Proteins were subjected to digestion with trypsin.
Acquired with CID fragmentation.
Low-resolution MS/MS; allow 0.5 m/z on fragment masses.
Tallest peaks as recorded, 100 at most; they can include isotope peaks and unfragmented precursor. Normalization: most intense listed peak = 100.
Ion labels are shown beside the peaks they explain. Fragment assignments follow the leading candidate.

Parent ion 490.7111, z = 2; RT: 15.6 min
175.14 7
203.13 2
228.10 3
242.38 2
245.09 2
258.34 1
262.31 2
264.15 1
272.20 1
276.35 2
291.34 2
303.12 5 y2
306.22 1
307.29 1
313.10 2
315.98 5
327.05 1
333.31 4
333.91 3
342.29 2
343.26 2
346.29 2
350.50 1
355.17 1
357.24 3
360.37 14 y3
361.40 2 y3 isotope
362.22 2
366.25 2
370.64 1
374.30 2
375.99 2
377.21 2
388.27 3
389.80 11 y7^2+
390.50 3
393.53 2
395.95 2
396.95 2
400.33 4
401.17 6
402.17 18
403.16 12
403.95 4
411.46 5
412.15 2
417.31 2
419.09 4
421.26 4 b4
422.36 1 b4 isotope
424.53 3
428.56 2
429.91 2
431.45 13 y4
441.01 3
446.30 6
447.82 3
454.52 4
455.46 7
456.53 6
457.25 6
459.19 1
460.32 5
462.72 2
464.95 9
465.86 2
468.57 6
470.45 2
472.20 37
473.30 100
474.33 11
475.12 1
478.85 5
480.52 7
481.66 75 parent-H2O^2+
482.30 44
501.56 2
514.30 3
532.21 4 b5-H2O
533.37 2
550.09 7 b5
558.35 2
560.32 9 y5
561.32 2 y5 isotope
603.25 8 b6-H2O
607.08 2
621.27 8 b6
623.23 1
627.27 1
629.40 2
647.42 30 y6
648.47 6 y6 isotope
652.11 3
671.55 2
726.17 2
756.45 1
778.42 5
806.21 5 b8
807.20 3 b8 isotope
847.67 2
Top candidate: DSMSEAGQR (prob. 99%)
Modified residues: none
Elemental formula: C36H61N13O17S
Calculated monoisotopic mass: 979.4029 Da
Matched intensity: 32%
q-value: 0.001
Protein match: Uncharacterized protein (SAMN02745229_04124, A0A1M6GQI3)
Residues: 130-138